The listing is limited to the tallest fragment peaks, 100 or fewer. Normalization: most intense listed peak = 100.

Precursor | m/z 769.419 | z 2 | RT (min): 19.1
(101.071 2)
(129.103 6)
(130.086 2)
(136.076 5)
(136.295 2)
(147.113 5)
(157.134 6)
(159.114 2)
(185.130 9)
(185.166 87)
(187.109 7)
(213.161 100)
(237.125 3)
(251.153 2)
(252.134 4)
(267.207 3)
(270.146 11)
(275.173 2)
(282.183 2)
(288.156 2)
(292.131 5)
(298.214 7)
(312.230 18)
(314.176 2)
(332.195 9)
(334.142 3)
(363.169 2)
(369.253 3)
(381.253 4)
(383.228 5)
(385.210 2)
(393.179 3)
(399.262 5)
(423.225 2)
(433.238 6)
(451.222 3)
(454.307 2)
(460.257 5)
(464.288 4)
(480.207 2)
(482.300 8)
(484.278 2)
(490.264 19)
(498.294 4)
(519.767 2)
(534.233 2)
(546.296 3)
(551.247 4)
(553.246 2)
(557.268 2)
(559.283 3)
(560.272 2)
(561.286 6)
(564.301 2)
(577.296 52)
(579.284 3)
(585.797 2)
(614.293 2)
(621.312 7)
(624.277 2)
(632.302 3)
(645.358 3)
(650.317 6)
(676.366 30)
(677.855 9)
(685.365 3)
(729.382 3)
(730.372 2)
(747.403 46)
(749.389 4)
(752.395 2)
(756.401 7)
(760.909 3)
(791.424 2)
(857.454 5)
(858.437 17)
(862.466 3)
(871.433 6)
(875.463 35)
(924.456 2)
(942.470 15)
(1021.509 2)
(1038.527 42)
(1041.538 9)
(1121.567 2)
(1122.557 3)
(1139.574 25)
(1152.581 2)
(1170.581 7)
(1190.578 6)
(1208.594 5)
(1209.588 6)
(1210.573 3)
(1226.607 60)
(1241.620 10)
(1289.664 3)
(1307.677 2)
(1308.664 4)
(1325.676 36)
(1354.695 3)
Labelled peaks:
147.113	y1 +K
275.173	y2 +Q
332.195	y3 +G
433.238	y4 +T
490.264	y5 +G
577.296	y6 +S
676.366	y7 +V
747.403	y8 +A
875.463	y9 +Q
1038.527	y10 +Y
519.767	y10^2
1139.574	y11 +T
1226.607	y12 +S
1325.676	y13 +V
213.161	b2 +VI
312.230	b3 +V
399.262	b4 +S
862.466	b8
129.103	y1-18
130.086	y1-17
559.283	y6-18
560.272	y6-17
730.372	y8-17
857.454	y9-18
858.437	y9-17
1021.509	y10-17
1121.567	y11-18
1122.557	y11-17
561.286	y11-18^2
1208.594	y12-18
1209.588	y12-17
1307.677	y13-18
381.253	b4-18
482.300	b5-18
645.358	b6-18
185.166	a2
760.909	precursor-17^2
159.114	VS-28 internal
187.109	VS internal
270.146	VST-18 internal
288.156	VST internal
292.131	YQ internal
363.169	YQA internal
393.179	TYQ internal
451.222	VSTY internal
101.071	Imm-Q
136.076	Imm-Y
Call: VIVSTYQAVSGTGQK
Estimated confidence: very strong, 99%
Competing matches: n/a
Formula: C67H112N18O23 | Monoisotopic mass: 1536.8148 Da | Intensity explained: 76% | Observed mass: 1536.823 Da | Order not shown by the fragments: V1-I2

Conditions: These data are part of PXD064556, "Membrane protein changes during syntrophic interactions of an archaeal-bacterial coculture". Species in the dataset: Nitratidesulfovibrio vulgaris str. Hildenborough and Methanococcus maripaludis S2. The sample was digested using trypsin. Spectra were recorded on Orbitrap Exploris 480 using HCD fragmentation.